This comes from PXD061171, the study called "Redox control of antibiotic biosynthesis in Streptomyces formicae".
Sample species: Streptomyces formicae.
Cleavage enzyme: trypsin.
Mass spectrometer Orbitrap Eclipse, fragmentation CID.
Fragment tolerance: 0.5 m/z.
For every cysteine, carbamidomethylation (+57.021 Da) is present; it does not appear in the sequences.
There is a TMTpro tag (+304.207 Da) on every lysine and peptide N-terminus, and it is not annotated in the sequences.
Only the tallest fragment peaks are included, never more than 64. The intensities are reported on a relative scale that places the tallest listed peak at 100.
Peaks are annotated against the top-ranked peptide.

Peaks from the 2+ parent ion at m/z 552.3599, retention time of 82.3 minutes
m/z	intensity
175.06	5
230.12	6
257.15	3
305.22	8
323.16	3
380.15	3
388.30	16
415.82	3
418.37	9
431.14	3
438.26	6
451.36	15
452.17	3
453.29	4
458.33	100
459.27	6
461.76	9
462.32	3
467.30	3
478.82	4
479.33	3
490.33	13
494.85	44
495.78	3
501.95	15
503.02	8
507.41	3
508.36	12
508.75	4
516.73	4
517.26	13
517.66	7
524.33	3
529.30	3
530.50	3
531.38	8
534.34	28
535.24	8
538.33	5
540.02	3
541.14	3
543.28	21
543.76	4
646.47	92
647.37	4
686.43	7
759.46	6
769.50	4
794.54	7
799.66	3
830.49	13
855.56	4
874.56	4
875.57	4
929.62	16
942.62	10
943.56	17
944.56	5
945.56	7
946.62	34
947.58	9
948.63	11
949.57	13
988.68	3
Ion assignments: y1+ (175.06), y4+ (458.33), y6+ (686.43), b1+ (418.37), b2+ (531.38), b3+ (646.47), b4+ (759.46), b5+ (830.49), b6+ (929.62), y2-NH3+ (257.15), prec-H2O++ (543.28), y4+ isotope (459.27), b3+ isotope (647.37)
Candidate: LLDIAVR
Estimated probability: 0.80
Precursor neutral mass: 1102.705 Da